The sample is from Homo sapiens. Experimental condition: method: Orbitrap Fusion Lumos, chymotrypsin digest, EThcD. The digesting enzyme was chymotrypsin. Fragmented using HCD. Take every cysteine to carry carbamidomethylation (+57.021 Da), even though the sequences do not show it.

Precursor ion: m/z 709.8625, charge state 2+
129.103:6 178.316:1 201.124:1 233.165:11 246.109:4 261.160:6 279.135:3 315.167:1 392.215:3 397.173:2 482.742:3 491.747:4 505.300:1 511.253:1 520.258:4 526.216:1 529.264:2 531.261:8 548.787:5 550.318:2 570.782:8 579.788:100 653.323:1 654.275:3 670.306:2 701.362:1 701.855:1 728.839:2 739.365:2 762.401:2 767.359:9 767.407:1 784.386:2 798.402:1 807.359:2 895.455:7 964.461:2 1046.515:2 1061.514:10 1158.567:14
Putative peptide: IFPPSDEQLKSGT
Confidence in the match: confident, 99%
Modified residues: none | Cleavages seen: 7 of 12 | Peptide ends: one end was not made by the enzyme
Peak annotations:
233.165,a2
246.109,y3-H2O
261.160,b2
392.215,y4
397.173,int. PPSD
505.300,y5
526.216,int. PPSDE
531.261,y10^2+
570.782,y11-H2O^2+
579.788,y11^2+
653.323,y12^2+
654.275,int. PPSDEQ
670.306,int. PSDEQL
762.401,y7
964.461,y9
1061.514,y10
1158.567,y11